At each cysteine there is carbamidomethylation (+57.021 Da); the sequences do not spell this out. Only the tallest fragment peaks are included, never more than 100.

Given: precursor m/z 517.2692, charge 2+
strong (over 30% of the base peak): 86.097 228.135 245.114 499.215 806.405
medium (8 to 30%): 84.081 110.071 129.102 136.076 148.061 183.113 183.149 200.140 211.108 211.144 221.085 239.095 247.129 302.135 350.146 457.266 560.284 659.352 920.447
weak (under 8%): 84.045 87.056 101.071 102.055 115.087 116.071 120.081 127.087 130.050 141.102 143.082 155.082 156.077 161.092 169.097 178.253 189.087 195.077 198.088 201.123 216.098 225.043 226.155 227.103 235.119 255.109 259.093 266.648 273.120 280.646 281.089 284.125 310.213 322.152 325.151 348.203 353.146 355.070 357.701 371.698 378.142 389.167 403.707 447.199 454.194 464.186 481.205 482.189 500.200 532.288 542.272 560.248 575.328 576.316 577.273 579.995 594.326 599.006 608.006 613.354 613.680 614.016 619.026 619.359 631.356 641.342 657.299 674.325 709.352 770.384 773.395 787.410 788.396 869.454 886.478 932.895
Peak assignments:
y1 +E 148.061
y2 +V 247.129
y4 +PI 457.266
y5 +H 594.326
y6 +D 709.352
y7 +P 806.405
y7 2+ 403.707
y8 +N 920.447
b2 +IN 228.135
b5 +PDH 577.273
b6 +P 674.325
b7 +I 787.410
b8 +V 886.478
y1-H2O 130.050
y5-H2O 576.316
y7-H2O 788.396
b2-NH3 211.108
b5-NH3 560.248
b6-NH3 657.299
b7-NH3 770.384
b8-NH3 869.454
a2 200.140
int PI-CO 183.149
int PI 211.144
int HP 235.119
int PIV 310.213
int HPI 348.203
int PDH 350.146
int PDHP 447.199
int NPDH 464.186
int PDHPI 560.284
int PDHPIV 659.352
immonium E-H2O 84.045
immonium L/I 86.097
immonium N 87.056
immonium E 102.055
immonium H 110.071
Plausible peptides:
#1 INPDHPIVE (0.99)
PTMs: none
Elemental formula: C46H72N12O15
Monoisotopic mass: 1032.5240 Da
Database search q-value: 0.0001
Protein match: Heat shock protein HSP 90-beta (HSP90AB1, P08238)
Order not shown by the fragments: none

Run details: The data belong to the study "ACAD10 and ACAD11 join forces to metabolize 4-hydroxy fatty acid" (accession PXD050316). Organism(s): Homo sapiens. Sample details: material: cell lysate affinity pull-down; extract: anti-HA pull-down. Proteins were cut into peptides with Glu-C. Data were collected with HCD fragmentation on Orbitrap Fusion Lumos.